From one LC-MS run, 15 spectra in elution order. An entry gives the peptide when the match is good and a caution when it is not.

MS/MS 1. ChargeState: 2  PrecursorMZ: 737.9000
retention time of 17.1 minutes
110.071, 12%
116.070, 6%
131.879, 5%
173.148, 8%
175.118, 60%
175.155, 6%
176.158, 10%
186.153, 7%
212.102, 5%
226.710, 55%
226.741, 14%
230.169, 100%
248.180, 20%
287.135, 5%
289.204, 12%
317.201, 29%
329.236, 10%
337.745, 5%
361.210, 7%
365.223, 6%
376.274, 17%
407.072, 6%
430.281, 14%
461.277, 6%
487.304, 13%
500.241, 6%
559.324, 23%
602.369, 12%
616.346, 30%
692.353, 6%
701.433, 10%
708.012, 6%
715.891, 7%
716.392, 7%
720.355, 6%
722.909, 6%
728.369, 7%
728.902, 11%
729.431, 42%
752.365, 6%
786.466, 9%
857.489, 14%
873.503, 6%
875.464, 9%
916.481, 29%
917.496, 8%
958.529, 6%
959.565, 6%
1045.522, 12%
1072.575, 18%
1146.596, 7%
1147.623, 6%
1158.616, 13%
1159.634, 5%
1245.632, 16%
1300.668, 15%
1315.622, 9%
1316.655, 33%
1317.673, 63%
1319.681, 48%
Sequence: [TMT6plex]-SLEGLQTNVQ[Deamidated]R
Assignment confidence: confident
Competing matches: none in contention
Intensity explained: 49% | Bonds covered: 9 of 10 | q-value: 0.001
Identified fragments: 175.118 [y1 +R] | 916.481 [y8] | 1045.522 [y9 +E] | 1158.616 [y10 +L] | 317.201 [b1 +[TMT6plex]-S] | 430.281 [b2 +L] | 559.324 [b3 +E] | 616.346 [b4 +G] | 729.431 [b5 +L] | 857.489 [b6 +Q] | 958.529 [b7 +T] | 1072.575 [b8 +N] | 1300.668 [b10 +VQ[Deamidated]] | 287.135 [y2-NH3] | 500.241 [y4-NH3] | 728.369 [y6-H2O] | 289.204 [a1] | 701.433 [a5] | 728.902 [prec-H2O^2+] | 230.169 [whole tag] | 917.496 [y8 isotope] | 1159.634 [y10 isotope]

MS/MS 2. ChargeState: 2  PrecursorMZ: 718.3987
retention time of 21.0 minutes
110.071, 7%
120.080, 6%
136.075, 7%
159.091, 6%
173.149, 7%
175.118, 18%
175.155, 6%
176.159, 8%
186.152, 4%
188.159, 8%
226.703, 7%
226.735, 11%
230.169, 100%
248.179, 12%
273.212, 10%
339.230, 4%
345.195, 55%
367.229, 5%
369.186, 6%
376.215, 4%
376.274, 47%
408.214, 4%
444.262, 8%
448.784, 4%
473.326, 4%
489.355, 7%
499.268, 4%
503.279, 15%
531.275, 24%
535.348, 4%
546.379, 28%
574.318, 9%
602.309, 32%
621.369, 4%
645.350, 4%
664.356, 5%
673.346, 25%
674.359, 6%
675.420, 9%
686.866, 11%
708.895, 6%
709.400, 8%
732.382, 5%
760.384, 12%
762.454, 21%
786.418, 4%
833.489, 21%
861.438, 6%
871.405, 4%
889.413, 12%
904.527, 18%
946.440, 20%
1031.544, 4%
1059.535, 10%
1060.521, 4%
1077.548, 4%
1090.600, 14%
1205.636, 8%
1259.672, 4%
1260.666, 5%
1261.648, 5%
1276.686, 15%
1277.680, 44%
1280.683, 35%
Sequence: [TMT6plex]-DWAASEGIK[TMT6plex] as its M+1 isotope
Assignment confidence: confident
Competing matches: none in contention
Intensity explained: 64% | Bonds covered: 8 of 8 | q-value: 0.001
Identified fragments: 376.274 [y1 +K[TMT6plex]] | 489.355 [y2 +I] | 546.379 [y3 +G] | 675.420 [y4 +E] | 762.454 [y5 +S] | 833.489 [y6 +A] | 904.527 [y7 +A] | 1090.600 [y8 +W] | 345.195 [b1 +[TMT6plex]-D] | 531.275 [b2 +W] | 602.309 [b3 +A] | 673.346 [b4 +A] | 760.384 [b5 +S] | 889.413 [b6 +E] | 946.440 [b7 +G] | 1059.535 [b8 +I] | 871.405 [b6-H2O] | 503.279 [a2] | 574.318 [a3] | 645.350 [a4] | 732.382 [a5] | 861.438 [a6] | 1031.544 [a8] | 708.895 [prec-H2O^2+] | 159.091 [Imm-W] | 230.169 [whole tag] | 674.359 [b4 isotope] | 709.400 [prec-H2O^2+ isotope] | 1060.521 [b8 isotope]

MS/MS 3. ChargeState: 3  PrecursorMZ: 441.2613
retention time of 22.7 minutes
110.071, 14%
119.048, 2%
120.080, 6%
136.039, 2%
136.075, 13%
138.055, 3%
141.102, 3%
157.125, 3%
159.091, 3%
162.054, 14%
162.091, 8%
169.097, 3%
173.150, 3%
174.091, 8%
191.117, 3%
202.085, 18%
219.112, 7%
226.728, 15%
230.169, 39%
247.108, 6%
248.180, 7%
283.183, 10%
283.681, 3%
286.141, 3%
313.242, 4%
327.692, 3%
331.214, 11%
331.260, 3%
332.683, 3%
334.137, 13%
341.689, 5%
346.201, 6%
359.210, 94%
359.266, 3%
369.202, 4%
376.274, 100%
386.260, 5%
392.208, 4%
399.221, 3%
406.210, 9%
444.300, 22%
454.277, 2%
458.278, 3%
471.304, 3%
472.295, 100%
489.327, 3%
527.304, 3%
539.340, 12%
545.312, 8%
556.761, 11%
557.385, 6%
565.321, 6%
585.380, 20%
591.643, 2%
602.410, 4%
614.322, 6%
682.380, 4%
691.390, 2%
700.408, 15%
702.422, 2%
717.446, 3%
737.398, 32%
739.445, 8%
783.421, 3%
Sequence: [TMT6plex]-ELIDT[Dehydrated]YK[TMT6plex]
Assignment confidence: probable
Competing matches: none in contention
Intensity explained: 65% | Bonds covered: 6 of 6
Identified fragments: 376.274 [y1 +K[TMT6plex]] | 539.340 [y2 +Y] | 737.398 [y4 +DT[Dehydrated]] | 369.202 [y4^2+] | 359.210 [b1 +[TMT6plex]-E] | 472.295 [b2 +L] | 585.380 [b3 +I] | 700.408 [b4 +D] | 454.277 [b2-H2O] | 682.380 [b4-H2O] | 331.214 [a1] | 444.300 [a2] | 557.385 [a3] | 219.112 [int T[Dehydrated]Y-CO] | 247.108 [int T[Dehydrated]Y] | 136.075 [Imm-Y] | 230.169 [whole tag]

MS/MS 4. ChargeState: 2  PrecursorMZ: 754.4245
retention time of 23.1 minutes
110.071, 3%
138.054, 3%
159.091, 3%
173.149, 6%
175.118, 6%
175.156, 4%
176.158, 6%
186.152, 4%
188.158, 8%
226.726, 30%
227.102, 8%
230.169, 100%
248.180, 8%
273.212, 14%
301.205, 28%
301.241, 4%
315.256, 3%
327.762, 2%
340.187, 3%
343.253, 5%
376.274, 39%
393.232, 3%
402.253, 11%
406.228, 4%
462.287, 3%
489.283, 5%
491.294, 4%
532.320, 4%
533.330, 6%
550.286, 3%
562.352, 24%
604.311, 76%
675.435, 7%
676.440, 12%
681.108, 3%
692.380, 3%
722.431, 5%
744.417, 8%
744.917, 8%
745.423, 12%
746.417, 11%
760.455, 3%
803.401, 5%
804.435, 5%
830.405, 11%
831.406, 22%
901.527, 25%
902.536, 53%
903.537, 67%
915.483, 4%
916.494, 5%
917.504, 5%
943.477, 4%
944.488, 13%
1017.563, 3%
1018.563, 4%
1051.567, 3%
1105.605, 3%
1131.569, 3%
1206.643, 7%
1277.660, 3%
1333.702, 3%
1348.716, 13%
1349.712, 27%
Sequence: [TMT6plex]-ATSDPEIWK[TMT6plex] as its M+3 isotope
Assignment confidence: confident
Competing matches: none in contention
Intensity explained: 63% | Bonds covered: 7 of 8 | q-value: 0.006
Identified fragments: 376.274 [y1 +K[TMT6plex]] | 562.352 [y2 +W] | 675.435 [y3 +I] | 901.527 [y5 +PE] | 301.205 [b1 +[TMT6plex]-A] | 402.253 [b2 +T] | 489.283 [b3 +S] | 604.311 [b4 +D] | 830.405 [b6 +PE] | 273.212 [a1] | 340.187 [int PEI] | 159.091 [Imm-W] | 230.169 [whole tag] | 676.440 [y3 isotope] | 831.406 [b6 isotope] | 902.536 [y5 isotope] | 903.537 [y5 2nd isotope]

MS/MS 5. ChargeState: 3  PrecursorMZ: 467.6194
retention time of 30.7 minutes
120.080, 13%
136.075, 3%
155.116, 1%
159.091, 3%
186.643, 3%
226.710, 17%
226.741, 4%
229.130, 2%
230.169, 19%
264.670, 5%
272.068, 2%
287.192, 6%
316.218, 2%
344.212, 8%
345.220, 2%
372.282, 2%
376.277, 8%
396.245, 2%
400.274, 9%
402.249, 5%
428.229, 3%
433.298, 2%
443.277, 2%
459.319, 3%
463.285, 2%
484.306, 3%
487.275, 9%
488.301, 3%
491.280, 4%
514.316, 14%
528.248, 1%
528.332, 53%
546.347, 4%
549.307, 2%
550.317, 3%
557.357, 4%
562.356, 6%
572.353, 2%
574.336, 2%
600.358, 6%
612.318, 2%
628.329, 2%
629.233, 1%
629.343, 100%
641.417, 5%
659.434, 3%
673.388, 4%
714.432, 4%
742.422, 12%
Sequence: [TMT6plex]-GLNDLLST[Dehydrated]K[TMT6plex]
Assignment confidence: likely
Competing matches: [TMT6plex]-GLNDLLS[Dehydrated]TK[TMT6plex] - unlikely
Identified fragments for the first candidate: 376.277 [y1 +K[TMT6plex]] | 459.319 [y2 +T[Dehydrated]] | 546.347 [y3 +S] | 659.434 [y4 +L] | 287.192 [b1 +[TMT6plex]-G] | 400.274 [b2 +L] | 514.316 [b3 +N] | 629.343 [b4 +D] | 742.422 [b5 +L] | 528.332 [y3-H2O] | 264.670 [y3-H2O^2+] | 641.417 [y4-H2O] | 549.307 [y8-NH3^2+] | 612.318 [b4-NH3] | 372.282 [a2] | 714.432 [a5] | 230.169 [whole tag]

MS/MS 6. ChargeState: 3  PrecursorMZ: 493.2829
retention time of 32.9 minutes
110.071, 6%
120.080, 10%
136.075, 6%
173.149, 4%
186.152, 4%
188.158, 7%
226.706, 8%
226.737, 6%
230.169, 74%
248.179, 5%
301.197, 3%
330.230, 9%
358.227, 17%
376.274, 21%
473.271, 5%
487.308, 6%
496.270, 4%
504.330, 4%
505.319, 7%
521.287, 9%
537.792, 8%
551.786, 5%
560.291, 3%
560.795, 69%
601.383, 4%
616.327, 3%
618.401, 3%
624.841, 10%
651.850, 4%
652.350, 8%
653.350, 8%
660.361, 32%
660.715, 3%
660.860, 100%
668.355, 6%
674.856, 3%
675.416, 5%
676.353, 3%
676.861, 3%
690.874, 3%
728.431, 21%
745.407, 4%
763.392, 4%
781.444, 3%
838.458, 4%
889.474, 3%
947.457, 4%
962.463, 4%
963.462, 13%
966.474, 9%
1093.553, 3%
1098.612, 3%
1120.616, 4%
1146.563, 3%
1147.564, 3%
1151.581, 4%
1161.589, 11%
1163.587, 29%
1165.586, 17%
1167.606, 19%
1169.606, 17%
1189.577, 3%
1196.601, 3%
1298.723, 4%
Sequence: [TMT6plex]-QYFLGLEK[TMT6plex], carrying a sodium ion in place of a proton (+21.982 Da) at an undetermined site
Assignment confidence: likely
Competing matches: none in contention
Identified fragments: 376.274 [y1 +K[TMT6plex]] | 1120.616 [y7] | 358.227 [b1 +[TMT6plex]-Q] | 521.287 [b2 +Y] | 668.355 [b3 +F] | 781.444 [b4 +L] | 838.458 [b5 +G] | 330.230 [a1] | 120.080 [Imm-F] | 136.075 [Imm-Y] | 230.169 [whole tag]

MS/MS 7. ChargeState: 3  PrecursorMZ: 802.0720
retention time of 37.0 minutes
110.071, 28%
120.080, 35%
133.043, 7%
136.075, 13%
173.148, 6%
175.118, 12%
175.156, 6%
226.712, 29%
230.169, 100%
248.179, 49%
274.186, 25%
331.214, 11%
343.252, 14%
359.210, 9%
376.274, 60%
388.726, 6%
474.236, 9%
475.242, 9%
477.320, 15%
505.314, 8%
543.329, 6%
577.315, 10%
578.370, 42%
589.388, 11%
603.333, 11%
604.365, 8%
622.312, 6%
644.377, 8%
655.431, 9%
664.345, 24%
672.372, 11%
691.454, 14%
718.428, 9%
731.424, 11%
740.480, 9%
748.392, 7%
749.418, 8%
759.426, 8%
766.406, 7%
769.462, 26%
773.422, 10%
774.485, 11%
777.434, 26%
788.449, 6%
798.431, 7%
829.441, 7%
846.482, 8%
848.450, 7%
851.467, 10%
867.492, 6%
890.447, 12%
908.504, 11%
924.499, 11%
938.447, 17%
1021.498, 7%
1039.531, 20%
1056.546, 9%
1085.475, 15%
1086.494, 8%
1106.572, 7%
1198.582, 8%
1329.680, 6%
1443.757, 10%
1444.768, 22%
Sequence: [TMT6plex]-LMEYGN[Deamidated]M[Oxidation]LVMEQENVK[TMT6plex] as its M+1 isotope
Assignment confidence: probable
Competing matches: none in contention
Intensity explained: 31% | Bonds covered: 11 of 15
Identified fragments: 376.274 [y1 +K[TMT6plex]] | 589.388 [y3 +NV] | 718.428 [y4 +E] | 846.482 [y5 +Q] | 1106.572 [y7 +ME] | 343.252 [b1 +[TMT6plex]-L] | 603.333 [b3 +ME] | 766.406 [b4 +Y] | 938.447 [b6 +GN[Deamidated]] | 1085.475 [b7 +M[Oxidation]] | 1198.582 [b8 +L] | 829.441 [y5-NH3] | 748.392 [b4-H2O] | 136.075 [Imm-Y] | 230.169 [whole tag] | 1086.494 [b7 isotope]

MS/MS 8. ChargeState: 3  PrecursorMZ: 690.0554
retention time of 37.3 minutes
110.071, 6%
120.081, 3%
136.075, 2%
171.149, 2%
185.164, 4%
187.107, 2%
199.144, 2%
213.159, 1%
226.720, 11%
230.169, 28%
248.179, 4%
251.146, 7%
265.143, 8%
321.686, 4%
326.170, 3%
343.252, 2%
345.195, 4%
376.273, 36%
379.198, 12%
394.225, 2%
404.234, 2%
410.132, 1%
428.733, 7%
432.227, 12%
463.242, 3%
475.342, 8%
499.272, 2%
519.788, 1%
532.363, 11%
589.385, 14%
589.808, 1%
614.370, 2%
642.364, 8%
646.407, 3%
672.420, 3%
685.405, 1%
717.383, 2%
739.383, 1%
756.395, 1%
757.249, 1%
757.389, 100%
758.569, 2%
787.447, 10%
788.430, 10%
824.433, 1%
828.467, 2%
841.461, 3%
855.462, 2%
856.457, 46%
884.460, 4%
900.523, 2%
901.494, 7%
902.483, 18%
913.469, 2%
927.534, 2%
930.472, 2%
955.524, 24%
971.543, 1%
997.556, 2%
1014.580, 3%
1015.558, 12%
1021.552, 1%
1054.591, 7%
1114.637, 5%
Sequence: [TMT6plex]-DSPLDVVVINDT[Dehydrated]GGVK[TMT6plex]
Assignment confidence: likely
Competing matches: [TMT6plex]-DSPLDVVVIND[Dehydrated]TGGVK[TMT6plex] - unlikely
Identified fragments for the first candidate: 376.273 [y1 +K[TMT6plex]] | 475.342 [y2 +V] | 532.363 [y3 +G] | 589.385 [y4 +G] | 672.420 [y5 +T[Dehydrated]] | 787.447 [y6 +D] | 394.225 [y6^2+] | 901.494 [y7 +N] | 1014.580 [y8 +I] | 345.195 [b1 +[TMT6plex]-D] | 432.227 [b2 +S] | 642.364 [b4 +PL] | 757.389 [b5 +D] | 856.457 [b6 +V] | 955.524 [b7 +V] | 1054.591 [b8 +V] | 884.460 [y7-NH3] | 997.556 [y8-NH3] | 499.272 [y8-NH3^2+] | 739.383 [b5-H2O] | 404.234 [a2] | 614.370 [a4] | 828.467 [a6] | 927.534 [a7] | 171.149 [int VV-CO] | 185.164 [int VI-CO] | 199.144 [int VV] | 213.159 [int VI] | 326.170 [int PLD] | 230.169 [whole tag]

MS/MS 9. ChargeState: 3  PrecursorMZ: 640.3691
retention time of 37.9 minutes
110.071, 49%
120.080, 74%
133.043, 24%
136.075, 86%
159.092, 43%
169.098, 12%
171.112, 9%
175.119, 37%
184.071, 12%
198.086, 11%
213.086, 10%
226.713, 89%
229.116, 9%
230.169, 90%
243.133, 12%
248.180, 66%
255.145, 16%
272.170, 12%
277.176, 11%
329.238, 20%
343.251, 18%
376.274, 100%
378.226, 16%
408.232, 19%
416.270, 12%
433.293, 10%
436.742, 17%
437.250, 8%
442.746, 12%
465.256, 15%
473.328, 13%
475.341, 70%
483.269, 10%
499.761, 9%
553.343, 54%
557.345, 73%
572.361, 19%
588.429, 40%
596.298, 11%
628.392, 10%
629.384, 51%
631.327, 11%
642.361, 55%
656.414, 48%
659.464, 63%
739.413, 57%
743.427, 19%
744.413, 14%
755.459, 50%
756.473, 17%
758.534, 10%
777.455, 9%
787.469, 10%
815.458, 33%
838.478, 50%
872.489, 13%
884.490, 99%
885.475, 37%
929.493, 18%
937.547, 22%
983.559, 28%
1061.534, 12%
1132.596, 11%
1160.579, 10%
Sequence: [TMT6plex]-LTGAGWGGC[Carbamidomethyl]AVALVK[TMT6plex] as its M+1 isotope
Assignment confidence: confident
Competing matches: none in contention
Intensity explained: 32% | Bonds covered: 11 of 14 | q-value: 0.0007
Identified fragments: 376.274 [y1 +K[TMT6plex]] | 475.341 [y2 +V] | 588.429 [y3 +L] | 659.464 [y4 +A] | 758.534 [y5 +V] | 343.251 [b1 +[TMT6plex]-L] | 572.361 [b4 +TGA] | 629.384 [b5 +G] | 815.458 [b6 +W] | 872.489 [b7 +G] | 929.493 [b8 +G] | 1160.579 [b10 +C[Carbamidomethyl]A] | 473.328 [a3] | 787.469 [a6] | 133.043 [Imm-C(cam)] | 159.092 [Imm-W] | 230.169 [whole tag]

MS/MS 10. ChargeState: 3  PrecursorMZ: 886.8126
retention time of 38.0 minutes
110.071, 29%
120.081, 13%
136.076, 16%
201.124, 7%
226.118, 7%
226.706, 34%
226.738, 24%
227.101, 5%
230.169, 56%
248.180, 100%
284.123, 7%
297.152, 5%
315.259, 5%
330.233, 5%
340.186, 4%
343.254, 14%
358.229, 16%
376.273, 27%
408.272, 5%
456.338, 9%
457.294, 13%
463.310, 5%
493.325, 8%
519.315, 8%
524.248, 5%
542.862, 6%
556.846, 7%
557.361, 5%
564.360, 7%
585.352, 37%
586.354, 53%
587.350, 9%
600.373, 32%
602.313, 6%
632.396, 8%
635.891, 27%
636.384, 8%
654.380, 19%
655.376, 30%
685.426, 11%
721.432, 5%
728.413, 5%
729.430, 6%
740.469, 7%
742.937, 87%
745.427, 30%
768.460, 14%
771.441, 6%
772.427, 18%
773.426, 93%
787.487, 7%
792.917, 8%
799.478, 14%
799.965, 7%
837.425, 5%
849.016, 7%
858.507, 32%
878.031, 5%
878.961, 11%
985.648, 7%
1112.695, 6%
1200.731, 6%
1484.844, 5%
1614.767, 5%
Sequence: [TMT6plex]-K[TMT6plex]VEGLVDAVDIVGTGGDGANTVN
Assignment confidence: probable
Competing matches: none in contention
Intensity explained: 25% | Bonds covered: 9 of 22 | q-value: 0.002
Identified fragments: 408.272 [b3^2+ +[TMT6plex]-K[TMT6plex]VE] | 985.648 [b5 +GL] | 493.325 [b5^2+] | 542.862 [b6^2+ +V] | 600.373 [b7^2+ +D] | 635.891 [b8^2+ +A] | 685.426 [b9^2+ +V] | 742.937 [b10^2+ +D] | 799.478 [b11^2+ +I] | 849.016 [b12^2+ +V] | 230.169 [whole tag] | 636.384 [b8^2+ isotope]

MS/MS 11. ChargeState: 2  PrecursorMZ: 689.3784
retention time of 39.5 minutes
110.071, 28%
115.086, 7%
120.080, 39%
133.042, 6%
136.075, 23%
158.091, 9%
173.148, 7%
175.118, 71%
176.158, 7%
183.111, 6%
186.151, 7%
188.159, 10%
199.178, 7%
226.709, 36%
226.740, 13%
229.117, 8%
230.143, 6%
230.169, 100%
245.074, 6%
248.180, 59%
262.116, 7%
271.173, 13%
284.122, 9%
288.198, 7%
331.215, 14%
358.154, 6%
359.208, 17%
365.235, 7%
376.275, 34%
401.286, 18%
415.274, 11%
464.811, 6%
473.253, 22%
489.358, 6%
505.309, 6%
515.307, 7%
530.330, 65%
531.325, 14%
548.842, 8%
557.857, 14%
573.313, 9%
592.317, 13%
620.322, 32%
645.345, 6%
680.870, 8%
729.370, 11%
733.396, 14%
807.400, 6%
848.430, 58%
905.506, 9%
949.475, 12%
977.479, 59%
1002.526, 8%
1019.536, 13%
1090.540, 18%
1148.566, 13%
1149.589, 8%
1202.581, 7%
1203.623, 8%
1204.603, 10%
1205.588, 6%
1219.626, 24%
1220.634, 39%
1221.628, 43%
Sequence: [TMT6plex]-ENFIN[Deamidated]ELIR
Assignment confidence: confident
Competing matches: none in contention
Intensity explained: 57% | Bonds covered: 8 of 8 | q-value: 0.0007
Identified fragments: 175.118 [y1 +R] | 288.198 [y2 +I] | 401.286 [y3 +L] | 530.330 [y4 +E] | 645.345 [y5 +N[Deamidated]] | 905.506 [y7 +FI] | 1019.536 [y8 +N] | 359.208 [b1 +[TMT6plex]-E] | 473.253 [b2 +N] | 620.322 [b3 +F] | 733.396 [b4 +I] | 848.430 [b5 +N[Deamidated]] | 977.479 [b6 +E] | 1090.540 [b7 +L] | 1203.623 [b8 +I] | 158.091 [y1-NH3] | 271.173 [y2-NH3] | 1002.526 [y8-NH3] | 331.215 [a1] | 592.317 [a3] | 949.475 [a6] | 680.870 [prec-NH3^2+] | 229.117 [int IN[Deamidated]] | 245.074 [int N[Deamidated]E] | 262.116 [int NF] | 358.154 [int IN[Deamidated]E] | 120.080 [Imm-F] | 230.169 [whole tag] | 531.325 [y4 isotope]

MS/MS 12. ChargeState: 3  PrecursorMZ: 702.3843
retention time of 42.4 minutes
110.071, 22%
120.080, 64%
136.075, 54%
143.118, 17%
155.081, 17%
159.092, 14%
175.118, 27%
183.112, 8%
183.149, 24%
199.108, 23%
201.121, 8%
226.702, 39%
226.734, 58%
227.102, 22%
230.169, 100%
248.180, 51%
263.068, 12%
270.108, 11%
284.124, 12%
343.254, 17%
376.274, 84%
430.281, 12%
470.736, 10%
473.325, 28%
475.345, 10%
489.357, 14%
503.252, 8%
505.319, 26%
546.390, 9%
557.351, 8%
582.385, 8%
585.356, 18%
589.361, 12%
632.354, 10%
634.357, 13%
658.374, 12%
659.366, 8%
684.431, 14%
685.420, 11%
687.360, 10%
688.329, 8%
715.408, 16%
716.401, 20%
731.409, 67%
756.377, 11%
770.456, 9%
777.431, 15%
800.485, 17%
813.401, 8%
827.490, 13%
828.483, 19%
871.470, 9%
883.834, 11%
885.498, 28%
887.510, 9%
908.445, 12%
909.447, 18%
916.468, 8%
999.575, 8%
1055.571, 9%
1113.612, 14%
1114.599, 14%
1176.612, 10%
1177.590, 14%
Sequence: [TMT6plex]-LWEGIGIDM[Oxidation]IPEEK[TMT6plex] as its M+1 isotope
Assignment confidence: confident
Competing matches: none in contention
Intensity explained: 36% | Bonds covered: 10 of 13 | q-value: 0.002
Identified fragments: 376.274 [y1 +K[TMT6plex]] | 505.319 [y2 +E] | 634.357 [y3 +E] | 731.409 [y4 +P] | 343.254 [b1 +[TMT6plex]-L] | 658.374 [b3 +WE] | 715.408 [b4 +G] | 828.483 [b5 +I] | 885.498 [b6 +G] | 1113.612 [b8 +ID] | 800.485 [a5] | 159.092 [Imm-W] | 230.169 [whole tag] | 659.366 [b3 isotope] | 716.401 [b4 isotope] | 1114.599 [b8 isotope]

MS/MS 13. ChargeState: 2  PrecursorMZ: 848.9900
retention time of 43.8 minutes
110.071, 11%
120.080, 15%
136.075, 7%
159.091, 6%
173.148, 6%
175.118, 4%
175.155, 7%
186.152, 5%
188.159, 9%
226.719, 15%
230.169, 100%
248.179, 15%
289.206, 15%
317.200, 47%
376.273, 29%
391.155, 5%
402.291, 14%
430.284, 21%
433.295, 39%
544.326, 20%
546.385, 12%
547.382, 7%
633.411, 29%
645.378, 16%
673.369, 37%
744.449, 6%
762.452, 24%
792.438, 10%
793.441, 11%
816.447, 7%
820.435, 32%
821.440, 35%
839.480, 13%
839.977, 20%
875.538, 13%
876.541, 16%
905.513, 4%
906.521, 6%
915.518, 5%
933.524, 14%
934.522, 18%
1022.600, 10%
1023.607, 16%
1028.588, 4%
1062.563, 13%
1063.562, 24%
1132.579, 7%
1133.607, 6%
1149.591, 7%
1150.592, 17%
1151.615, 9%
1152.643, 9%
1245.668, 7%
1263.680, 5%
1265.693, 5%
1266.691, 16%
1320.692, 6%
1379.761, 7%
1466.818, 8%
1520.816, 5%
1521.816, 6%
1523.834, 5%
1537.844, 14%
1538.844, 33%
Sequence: [TMT6plex]-SINEFIESLGK[TMT6plex] as its M+2 isotope
Assignment confidence: confident
Competing matches: none in contention
Intensity explained: 74% | Bonds covered: 10 of 10 | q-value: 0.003
Identified fragments: 376.273 [y1 +K[TMT6plex]] | 433.295 [y2 +G] | 633.411 [y4 +SL] | 762.452 [y5 +E] | 875.538 [y6 +I] | 1022.600 [y7 +F] | 1265.693 [y9 +NE] | 317.200 [b1 +[TMT6plex]-S] | 430.284 [b2 +I] | 544.326 [b3 +N] | 673.369 [b4 +E] | 820.435 [b5 +F] | 933.524 [b6 +I] | 1062.563 [b7 +E] | 1149.591 [b8 +S] | 915.518 [b6-H2O] | 289.206 [a1] | 402.291 [a2] | 645.378 [a4] | 792.438 [a5] | 905.513 [a6] | 839.480 [prec-NH3^2+] | 391.155 [int NEF] | 120.080 [Imm-F] | 230.169 [whole tag] | 793.441 [a5 isotope] | 821.440 [b5 isotope] | 839.977 [prec-NH3^2+ isotope] | 876.541 [y6 isotope] | 906.521 [a6 isotope] | 934.522 [b6 isotope] | 1023.607 [y7 isotope] | 1063.562 [b7 isotope] | 1150.592 [b8 isotope] | 1266.691 [y9 isotope]

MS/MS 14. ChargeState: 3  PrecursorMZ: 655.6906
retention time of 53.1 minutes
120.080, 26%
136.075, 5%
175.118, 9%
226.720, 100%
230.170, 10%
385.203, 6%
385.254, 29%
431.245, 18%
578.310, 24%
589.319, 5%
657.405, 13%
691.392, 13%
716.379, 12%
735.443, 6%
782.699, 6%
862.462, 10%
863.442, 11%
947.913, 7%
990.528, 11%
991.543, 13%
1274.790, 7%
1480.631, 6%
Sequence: [TMT6plex]-SNFLLGEIFSQDPLR
Assignment confidence: confident
Competing matches: none in contention
Intensity explained: 44% | Bonds covered: 6 of 14 | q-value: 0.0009
Identified fragments: 175.118 [y1 +R] | 385.254 [y3 +PL] | 431.245 [b2 +[TMT6plex]-SN] | 578.310 [b3 +F] | 691.392 [b4 +L] | 990.528 [b7 +LGE] | 120.080 [Imm-F] | 230.170 [whole tag] | 991.543 [b7 isotope]

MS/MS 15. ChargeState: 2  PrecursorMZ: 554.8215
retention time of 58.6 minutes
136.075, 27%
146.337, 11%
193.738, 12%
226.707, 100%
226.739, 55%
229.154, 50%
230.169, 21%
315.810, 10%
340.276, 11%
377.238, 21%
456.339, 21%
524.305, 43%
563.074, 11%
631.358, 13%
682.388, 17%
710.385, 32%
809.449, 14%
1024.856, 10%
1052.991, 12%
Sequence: [TMT6plex]-FFWVAPL
Assignment confidence: confident
Competing matches: none in contention
Intensity explained: 40% | Bonds covered: 5 of 6 | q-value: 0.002
Identified fragments: 229.154 [y2 +PL] | 377.238 [b1 +[TMT6plex]-F] | 524.305 [b2 +F] | 710.385 [b3 +W] | 809.449 [b4 +V] | 682.388 [a3] | 230.169 [whole tag]

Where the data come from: Species sampled: Arabidopsis thaliana. The study compares the proteome response to endoplasmic reticulum stress, induced by tunicamycin, in seedlings of two Arabidopsis ecotypes (Col and Ler) differing in stress sensitivity, with a bzip28 bzip60 double mutant in the Col background as a further control. Untreated and treated seedlings were analysed in three biological replicates using TMT isobaric labelling, so each run holds a mix of conditions. Recorded for this sample: material: whole seedlings. The proteins were cleaved with trypsin. Recorded with HCD fragmentation (instrument: Q Exactive).